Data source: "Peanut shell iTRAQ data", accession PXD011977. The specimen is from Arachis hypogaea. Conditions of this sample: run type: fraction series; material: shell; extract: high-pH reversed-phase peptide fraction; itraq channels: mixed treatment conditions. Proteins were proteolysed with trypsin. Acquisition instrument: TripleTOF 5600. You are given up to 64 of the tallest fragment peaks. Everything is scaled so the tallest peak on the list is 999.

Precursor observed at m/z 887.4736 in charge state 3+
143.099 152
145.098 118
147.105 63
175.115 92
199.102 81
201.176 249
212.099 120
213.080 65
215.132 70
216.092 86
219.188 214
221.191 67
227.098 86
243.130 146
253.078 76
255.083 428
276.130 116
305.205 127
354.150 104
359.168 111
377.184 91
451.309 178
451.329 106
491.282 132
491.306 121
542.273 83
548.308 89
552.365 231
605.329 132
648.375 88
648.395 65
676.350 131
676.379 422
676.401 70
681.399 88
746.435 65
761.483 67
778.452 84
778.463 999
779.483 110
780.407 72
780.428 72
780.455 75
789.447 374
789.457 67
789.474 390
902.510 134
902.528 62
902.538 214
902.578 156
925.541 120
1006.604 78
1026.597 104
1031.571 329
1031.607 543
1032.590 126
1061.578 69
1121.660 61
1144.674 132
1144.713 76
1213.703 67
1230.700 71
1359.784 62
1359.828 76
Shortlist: {"(itraq8)-WGGALLELSQFQTFPETK(itraq8)": "high, 99%"}
Chemical formula: C110[13C]14H190N28[15N]2O34
Error: -18.1 ppm
Explained intensity: 39%
From protein: Mitochondrial import receptor subunit TOM20 (Ahy_B10g106081, A0A444X9R9)
Residues: 38-55
Taxon: Arachis hypogaea
Measured neutral mass: 2659.399 Da
Stretches of unproven order: S9-Q10, F11-Q12
Fragment annotation: 359.17: int(FQT-H2O), 377.18: int(FQT), 451.31: y1, 491.28: b1, 548.31: b2, 552.37: y2, 605.33: b3, 648.38: a4, 676.38: b4, 681.40: y3, 778.46: y4, 789.46: b5, 902.54: b6, 925.54: y5, 1026.60: y6, 1031.57: b7, 1144.67: b8, 1213.70: b9-H2O, 1359.78: b10